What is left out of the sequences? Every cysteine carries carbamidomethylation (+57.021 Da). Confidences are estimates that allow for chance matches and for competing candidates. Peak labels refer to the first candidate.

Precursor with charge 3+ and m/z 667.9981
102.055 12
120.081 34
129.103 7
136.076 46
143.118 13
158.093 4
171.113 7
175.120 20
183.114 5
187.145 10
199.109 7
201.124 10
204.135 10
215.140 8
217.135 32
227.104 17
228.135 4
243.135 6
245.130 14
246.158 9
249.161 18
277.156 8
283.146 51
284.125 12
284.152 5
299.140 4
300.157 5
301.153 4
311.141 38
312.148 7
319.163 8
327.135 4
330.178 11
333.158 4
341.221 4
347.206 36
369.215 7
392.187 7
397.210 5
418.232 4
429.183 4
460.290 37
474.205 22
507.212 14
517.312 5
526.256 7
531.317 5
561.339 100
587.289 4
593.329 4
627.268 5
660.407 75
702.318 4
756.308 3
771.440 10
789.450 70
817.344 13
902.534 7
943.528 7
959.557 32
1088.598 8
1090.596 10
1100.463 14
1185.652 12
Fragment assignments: 102.055 -> immonium E | 120.081 -> immonium F | 136.076 -> immonium Y | 143.118 -> internal GL-CO | 158.093 -> y1-NH3 | 171.113 -> internal GL | 175.120 -> y1 | 183.114 -> internal VT-H2O | 187.145 -> internal TI-CO | 199.109 -> internal PE-CO | 201.124 -> internal VT | 215.140 -> internal TI | 227.104 -> internal PE | 243.135 -> internal LE | 246.158 -> y2 | 249.161 -> internal YI-CO | 277.156 -> internal YI | 283.146 -> a2 | 284.125 -> internal PEG | 299.140 -> internal YY-CO | 300.157 -> internal EGL | 311.141 -> b2 | 327.135 -> internal YY | 330.178 -> y3-NH3 | 347.206 -> y3 | 392.187 -> internal YID | 397.210 -> internal PEGL | 460.290 -> y4 | 474.205 -> b3 | 507.212 -> internal YIDD | 526.256 -> internal PEGLE | 561.339 -> y5 | 587.289 -> b4 | 593.329 -> y11^2 | 660.407 -> y6 | 702.318 -> b5 | 771.440 -> y7-H2O | 789.450 -> y7 | 817.344 -> b6 | 902.534 -> y8 | 959.557 -> y9 | 1088.598 -> y10 | 1100.463 -> b9 | 1185.652 -> y11
Hits: {"FYYIDDPEGLEVTITAR": "99%"}
Modifications: none
Share of listed intensity explained: 85%
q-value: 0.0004
Residues the ladder does not order: F1-Y2

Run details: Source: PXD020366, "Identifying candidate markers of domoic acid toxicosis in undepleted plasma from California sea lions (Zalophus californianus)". Biological source: Zalophus californianus. Recorded for this sample: material: plasma, undepleted. The enzyme used for digestion was trypsin. Instrument of acquisition: Orbitrap Fusion Lumos.